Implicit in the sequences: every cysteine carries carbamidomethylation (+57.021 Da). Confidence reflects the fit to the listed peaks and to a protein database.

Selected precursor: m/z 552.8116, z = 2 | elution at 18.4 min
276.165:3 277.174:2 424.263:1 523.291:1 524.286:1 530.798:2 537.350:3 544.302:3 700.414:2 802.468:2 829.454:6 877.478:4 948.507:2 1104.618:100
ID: RAPVIYETR - firm, 99%
PTMs: none
Chemical formula: C49H81N15O14
Monoisotopic mass: 1103.6087 Da
Bond coverage: 6 of 8
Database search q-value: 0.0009
From protein: DUF3300 domain-containing protein (SAMN05444388_102334, A0A1M5J0N9)
Precursor neutral mass: 1103.609 Da
Order not shown by the fragments: P3-V4, T8-R9
Assignments: y2 +TR (276.165), y7 (877.478), y8 +A (948.507), b4 (424.263), b5 +I (537.350), b6 +Y (700.414), b7 +E (829.454), prec-NH3^2+ (544.302), prec (1104.618)

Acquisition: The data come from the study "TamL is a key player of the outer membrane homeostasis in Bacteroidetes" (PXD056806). organism=Flavobacterium johnsoniae. Experimental condition: medium: CYE medium. Proteolysis was carried out with trypsin. Analysis was carried out on timsTOF Pro.